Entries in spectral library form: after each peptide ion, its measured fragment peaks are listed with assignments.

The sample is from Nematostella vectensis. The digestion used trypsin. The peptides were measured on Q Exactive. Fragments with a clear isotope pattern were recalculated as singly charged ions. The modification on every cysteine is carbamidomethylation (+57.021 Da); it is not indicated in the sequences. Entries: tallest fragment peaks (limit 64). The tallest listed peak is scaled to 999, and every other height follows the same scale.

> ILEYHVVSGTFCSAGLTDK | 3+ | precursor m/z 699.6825
147.1129, 108 y1
165.1026, 103
199.1806, 378 a2
209.1399, 83 internal HV-CO
227.1754, 156 b2
237.1350, 83 internal HV
262.1397, 149 y2
299.1004, 47
301.1294, 81 internal YH
308.1055, 51 internal FC
317.1080, 180
363.1874, 326 y3
400.1960, 138 internal YHV
412.1618, 81 internal EYH-H2O
426.1993, 55 y8^2+
430.1732, 219 internal EYH
476.2709, 72 y4
484.2076, 52
501.2336, 121
511.2279, 46
529.2404, 157 internal EYHV
533.2938, 498 y5
543.2578, 91 internal LEYH
604.3316, 396 y6
614.3224, 87
628.3194, 81
629.3342, 48
636.2812, 78
637.2868, 152
642.3237, 170
656.3395, 224 b5
673.3519, 73 y7-H2O
691.3621, 999 y7
701.4646, 64
727.4166, 60 a6
741.3879, 95
755.4097, 453 b6
783.3486, 71
784.3558, 370
833.3815, 81 y8-H2O
834.3691, 92 y8-NH3
851.3914, 902 y8
854.4874, 287
896.4316, 46
897.4377, 115
898.4412, 213
941.5101, 96 b8
968.4772, 130
969.4767, 283
980.5191, 69 b9-H2O
998.4638, 337 y9
1055.5605, 61
1081.5670, 444 b10-H2O
1099.5739, 215 b10
1157.5306, 92
1201.6445, 144
1225.5483, 62 y12-H2O
1228.6346, 135 b11-H2O
1243.5616, 214 y12
1342.6237, 163 y13
1579.7585, 51
1853.8521, 47 y17-NH3
1871.8427, 50
1984.9377, 87
Chance of being right: 99%

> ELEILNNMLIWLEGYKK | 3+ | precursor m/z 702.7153
147.0761, 154
147.1129, 100 y1
159.0768, 87
159.0920, 133 immonium W
171.0770, 85
173.1290, 147
183.1129, 84
183.1494, 214
184.0724, 99
197.1284, 581
199.1795, 199 internal IL-CO
201.1233, 239
211.1441, 174
215.1389, 903 a2
219.0796, 139
219.1335, 241
225.1233, 339 b2-H2O
227.1749, 130 internal IL
228.1343, 186 internal LN
229.0940, 159 internal NN
229.1189, 110
230.0773, 144
243.1338, 364 b2
247.0744, 146
249.1599, 86
258.1089, 150
261.0908, 143
275.2077, 85 y2
342.1765, 170 internal LNN
354.1659, 315 b3-H2O
360.1276, 145
372.1783, 177 b3
377.1463, 415
456.1914, 92
473.2200, 211 internal LNNM
495.2927, 260 y4
532.2070, 177
540.2789, 141
586.3032, 99
617.2947, 227
624.3404, 203 y5
631.2728, 216
737.4202, 334 y6
744.3589, 87
754.8968, 241 y12^2+
762.3421, 94
815.3987, 140
816.5028, 87
859.4761, 222 y14-NH3^2+
873.3702, 100
890.3882, 142
923.4974, 999 y7
965.4574, 128
1003.4826, 137
1036.5844, 744 y8
1149.6608, 530 y9
1265.7382, 196
1280.7061, 208 y10
1336.7762, 209
1394.7523, 130 y11
1445.6862, 220
1621.8718, 656 y13
1734.9568, 198 y14
1863.9943, 128 y15
Chance of being right: 99%

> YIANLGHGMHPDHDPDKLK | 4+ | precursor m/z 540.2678
169.0611, 50
175.1190, 78
185.1287, 43 internal IA
186.0874, 235 internal AN
191.1180, 74
200.1390, 41
219.1127, 41
226.1189, 92
235.1079, 52
249.1597, 885 a2
253.0923, 49 internal DH
260.1969, 76 y2
262.1504, 70
263.1023, 58
277.1549, 126 b2
299.1714, 65 internal IAN
326.1263, 48 internal HGM
341.1808, 68 internal PDK
388.2910, 67 y3
399.6897, 72
409.7111, 74
436.2542, 46
454.2654, 90 internal PDKL
465.1726, 103 internal PDHD
490.2206, 44
515.7280, 41
520.2092, 44
591.2742, 244
600.3724, 481 y5
602.2957, 81
604.2961, 85 y16^3+
607.9507, 53
616.2923, 44
665.6666, 53 y18^3+
670.3315, 81
701.3491, 55
715.3987, 38 y6
719.3291, 137
735.3243, 126
790.2833, 40
799.3642, 130
816.3843, 999
818.3748, 125
851.3808, 57
852.4576, 173 y7
927.3564, 45
984.3737, 55
1046.5284, 44 y9-H2O
1064.5397, 361 y9
1225.5604, 118
1264.5359, 42
1282.5397, 248
1389.6613, 104 y12
1398.6112, 493
1526.7064, 59
1526.7170, 90 y13
1549.6956, 38
1583.7345, 475 y14
1696.8177, 254 y15
1717.7913, 43
1812.8715, 70
1847.8788, 38
1863.8881, 218 y17-H2O
1881.8992, 713 y17
Chance of being right: 99%